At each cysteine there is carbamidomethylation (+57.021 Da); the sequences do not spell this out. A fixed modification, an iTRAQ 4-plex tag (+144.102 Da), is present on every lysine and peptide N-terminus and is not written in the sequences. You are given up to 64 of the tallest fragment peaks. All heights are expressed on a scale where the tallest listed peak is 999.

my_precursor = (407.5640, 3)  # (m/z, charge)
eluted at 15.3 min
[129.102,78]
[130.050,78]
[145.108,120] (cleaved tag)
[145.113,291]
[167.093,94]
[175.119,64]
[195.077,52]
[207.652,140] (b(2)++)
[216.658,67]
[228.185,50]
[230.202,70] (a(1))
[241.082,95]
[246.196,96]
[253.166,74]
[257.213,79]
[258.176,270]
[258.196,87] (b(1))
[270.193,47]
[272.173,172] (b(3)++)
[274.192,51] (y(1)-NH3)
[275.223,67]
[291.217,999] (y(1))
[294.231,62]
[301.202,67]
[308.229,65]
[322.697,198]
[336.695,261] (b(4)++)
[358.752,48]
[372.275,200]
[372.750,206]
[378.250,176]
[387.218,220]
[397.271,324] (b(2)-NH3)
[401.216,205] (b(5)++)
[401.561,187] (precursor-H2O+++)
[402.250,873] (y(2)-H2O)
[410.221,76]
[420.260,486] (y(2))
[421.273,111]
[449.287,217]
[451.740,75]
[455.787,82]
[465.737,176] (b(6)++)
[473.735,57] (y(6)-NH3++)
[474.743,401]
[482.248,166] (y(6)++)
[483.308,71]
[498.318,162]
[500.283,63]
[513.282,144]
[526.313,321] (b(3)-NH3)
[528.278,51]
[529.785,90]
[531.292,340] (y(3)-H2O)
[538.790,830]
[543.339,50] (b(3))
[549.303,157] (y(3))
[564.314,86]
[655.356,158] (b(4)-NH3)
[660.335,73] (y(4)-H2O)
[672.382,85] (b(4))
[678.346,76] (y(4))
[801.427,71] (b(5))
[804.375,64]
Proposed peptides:
1) LREEEEK 85%
2) another sequence or form 15%
Elemental formula: C46[13C]6H89N13[15N]2O18
Neutral mass: 1219.670 Da
Residues whose order the peaks leave open: none

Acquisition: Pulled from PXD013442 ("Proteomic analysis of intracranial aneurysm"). The origin of the sample is Homo sapiens. Digestion: trypsin. Mass spectrometer LTQ Orbitrap, fragmentation HCD.